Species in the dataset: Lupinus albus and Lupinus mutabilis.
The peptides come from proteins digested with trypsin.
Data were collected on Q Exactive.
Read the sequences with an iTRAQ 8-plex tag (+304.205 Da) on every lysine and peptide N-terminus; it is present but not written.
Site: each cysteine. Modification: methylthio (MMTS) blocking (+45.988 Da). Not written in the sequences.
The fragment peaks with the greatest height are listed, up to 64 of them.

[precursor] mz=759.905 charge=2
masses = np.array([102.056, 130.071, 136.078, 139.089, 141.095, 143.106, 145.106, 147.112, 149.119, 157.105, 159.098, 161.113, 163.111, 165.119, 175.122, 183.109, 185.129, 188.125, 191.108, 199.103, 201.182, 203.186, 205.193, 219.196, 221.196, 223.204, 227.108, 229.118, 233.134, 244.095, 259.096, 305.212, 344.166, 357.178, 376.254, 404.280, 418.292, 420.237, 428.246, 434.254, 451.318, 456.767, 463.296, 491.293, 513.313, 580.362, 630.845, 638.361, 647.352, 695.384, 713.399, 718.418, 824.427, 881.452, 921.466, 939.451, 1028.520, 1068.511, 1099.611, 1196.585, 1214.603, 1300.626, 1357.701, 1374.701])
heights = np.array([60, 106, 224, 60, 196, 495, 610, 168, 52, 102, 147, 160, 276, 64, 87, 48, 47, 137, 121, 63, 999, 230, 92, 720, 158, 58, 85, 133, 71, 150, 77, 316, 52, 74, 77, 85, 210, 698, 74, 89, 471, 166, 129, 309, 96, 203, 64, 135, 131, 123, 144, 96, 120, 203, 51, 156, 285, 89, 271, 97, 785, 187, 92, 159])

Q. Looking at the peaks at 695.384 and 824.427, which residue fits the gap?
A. The observed gap, 129.043, agrees with the residue mass of glutamate (E), 129.043.

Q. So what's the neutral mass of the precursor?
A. Mass (neutral) 1517.795 Da, computed as (m/z − 1.00728) × 2.

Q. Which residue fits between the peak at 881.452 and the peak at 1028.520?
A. Gap 147.068: phenylalanine (F), residue mass 147.068.

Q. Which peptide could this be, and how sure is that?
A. WFGEDEK
Match confidence: 0.99

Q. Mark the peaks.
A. 451.318 (y1+), 580.362 (y2+), 881.452 (y5+), 1028.520 (y6+), 491.293 (b1+), 638.361 (b2+), 695.384 (b3+), 824.427 (b4+), 939.451 (b5+), 463.296 (a1+), 102.056 (imm E), 305.212 (intact tag)